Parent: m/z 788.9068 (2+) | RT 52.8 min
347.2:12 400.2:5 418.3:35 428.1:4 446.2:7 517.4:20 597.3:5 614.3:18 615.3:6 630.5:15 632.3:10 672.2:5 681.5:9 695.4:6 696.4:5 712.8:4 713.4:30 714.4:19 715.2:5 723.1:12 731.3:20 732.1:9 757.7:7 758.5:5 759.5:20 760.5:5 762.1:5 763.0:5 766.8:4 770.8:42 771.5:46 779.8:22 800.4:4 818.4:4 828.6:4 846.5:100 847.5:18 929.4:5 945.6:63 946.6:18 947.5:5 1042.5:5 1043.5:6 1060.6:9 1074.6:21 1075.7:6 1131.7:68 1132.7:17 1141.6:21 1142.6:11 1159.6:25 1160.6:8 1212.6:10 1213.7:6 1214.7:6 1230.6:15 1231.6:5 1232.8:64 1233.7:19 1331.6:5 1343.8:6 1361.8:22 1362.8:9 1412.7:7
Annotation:
846.5: y8
1131.7: y11
1232.8: y12
945.6: y9
418.3: y4
713.4: b7-H2O
1159.6: b11
1361.8: y13
779.8: precursor-H2O 2+
1141.6: b11-H2O
1074.6: y10
517.4: y5
759.5: y7
731.3: b7
1233.7: y12 iso1
847.5: y8 iso1
946.6: y9 iso1
614.3: b6-H2O
1132.7: y11 iso1
1230.6: b12
630.5: y6
723.1: y14-H2O 2+
347.2: y3
1142.6: b11-H2O iso1
1212.6: b12-H2O
632.3: b6
681.5: y13 2+
1060.6: b10
732.1: b7 iso1
1362.8: y13 iso1
1160.6: b11 iso1
446.2: b4
1412.7: b14-H2O
1043.5: b10-NH3
1075.7: y10 iso1
1343.8: y13-H2O
400.2: y4-H2O
929.4: b9-H2O
1231.6: b12 iso1
760.5: y7 iso1
1331.6: b13
1042.5: b10-H2O
828.6: y8-H2O
428.1: b4-H2O
818.4: b8
800.4: b8-H2O
Best match: NTETGEVSELVATVK, 0.99
Elemental formula: C66H113N17O27
Monoisotopic mass: 1575.7992 Da
Error: -0.1 ppm
Bonds covered: 12 of 14
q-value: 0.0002
Observed mass: 1575.799 Da

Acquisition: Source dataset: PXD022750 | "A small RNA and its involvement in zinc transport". Biological source: Haloferax volcanii. The sample: strain: H66; genotype: wild type; material: cells; extract: cytosolic fraction; medium: Hv-Ca medium with uracil; time: exponential phase (OD650 0.6-0.74). The digesting enzyme was trypsin. MS instrument: LTQ Orbitrap Velos | fragmentation: CID. MS2 resolution: low (0.5 m/z tolerance).